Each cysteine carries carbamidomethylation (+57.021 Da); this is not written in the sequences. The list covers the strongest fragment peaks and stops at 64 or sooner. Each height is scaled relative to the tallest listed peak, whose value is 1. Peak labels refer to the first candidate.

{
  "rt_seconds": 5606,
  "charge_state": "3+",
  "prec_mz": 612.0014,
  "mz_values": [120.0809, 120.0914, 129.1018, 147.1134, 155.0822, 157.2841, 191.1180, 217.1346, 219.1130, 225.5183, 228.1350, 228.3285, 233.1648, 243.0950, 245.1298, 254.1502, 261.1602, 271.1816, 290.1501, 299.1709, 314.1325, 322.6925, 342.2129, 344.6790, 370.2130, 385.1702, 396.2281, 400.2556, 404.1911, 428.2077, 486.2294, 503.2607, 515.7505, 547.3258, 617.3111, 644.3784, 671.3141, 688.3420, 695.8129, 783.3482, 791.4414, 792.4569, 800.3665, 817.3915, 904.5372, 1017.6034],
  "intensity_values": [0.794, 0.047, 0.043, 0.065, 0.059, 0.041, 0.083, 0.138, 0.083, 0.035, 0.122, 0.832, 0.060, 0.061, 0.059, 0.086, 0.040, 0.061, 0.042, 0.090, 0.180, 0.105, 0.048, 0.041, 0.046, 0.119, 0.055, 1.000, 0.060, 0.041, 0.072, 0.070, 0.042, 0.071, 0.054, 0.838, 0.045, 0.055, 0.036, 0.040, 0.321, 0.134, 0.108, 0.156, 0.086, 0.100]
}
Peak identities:
- 147.1134: y1
- 400.2556: y4
- 547.3258: y5
- 644.3784: y6
- 322.6925: y6²⁺
- 791.4414: y7
- 396.2281: y7²⁺
- 904.5372: y8
- 1017.6034: y9
- 219.1130: b2
- 290.1501: b3
- 404.1911: b4
- 503.2607: b5
- 617.3111: b6
- 688.3420: b7
- 817.3915: b8
- 129.1018: y1-H2O
- 486.2294: b5-NH3
- 671.3141: b7-NH3
- 800.3665: b8-NH3
- 191.1180: a2
- 155.0822: PG internal
- 217.1346: FP-CO internal
- 233.1648: LF-CO internal
- 245.1298: FP internal
- 254.1502: PGV internal
- 261.1602: LF internal
- 120.0809: imm(F)
Suggested sequence: FAANVNAELLFPFPGVK 99%
Mods: none
Chemical formula: C89H132N20O22
Error: -0.1 ppm
Matched intensity: 70%
Cleavages seen: 13 of 16
Protein: Outer membrane protein assembly factor BamA (bamA, A0AAX2J2Y1)
Location: 732-748
Species: Kingella kingae
Order not fixed by the main ion series: F1-A2, P14-V16

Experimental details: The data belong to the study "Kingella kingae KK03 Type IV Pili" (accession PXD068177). The sample comes from Kingella kingae PYKK081. Sample details: strain: KK03; genotype: wild type; material: purified type IV pili; medium: chocolate agar. Enzyme used for proteolysis: trypsin. Spectrometer: Orbitrap Exploris 480.